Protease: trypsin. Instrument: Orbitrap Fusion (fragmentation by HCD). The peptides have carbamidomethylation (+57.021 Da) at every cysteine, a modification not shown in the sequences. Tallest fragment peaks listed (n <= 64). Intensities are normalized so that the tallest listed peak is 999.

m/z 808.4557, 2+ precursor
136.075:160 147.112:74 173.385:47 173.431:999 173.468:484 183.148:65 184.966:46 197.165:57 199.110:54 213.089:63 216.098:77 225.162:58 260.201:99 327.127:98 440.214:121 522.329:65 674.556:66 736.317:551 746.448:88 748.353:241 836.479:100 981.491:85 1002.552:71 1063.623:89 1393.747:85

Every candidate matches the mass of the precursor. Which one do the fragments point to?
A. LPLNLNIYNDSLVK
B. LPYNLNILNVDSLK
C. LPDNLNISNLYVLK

Final answer: C, LPDNLNISNLYVLK.

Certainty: firm
Peak labels: 136.075 (imm Y); 147.112 (y1); 183.148 (a2); 260.201 (y2); 327.127 (internal PDN); 440.214 (b4); 522.329 (y4); 836.479 (y7); 981.491 (b9); 1063.623 (y9)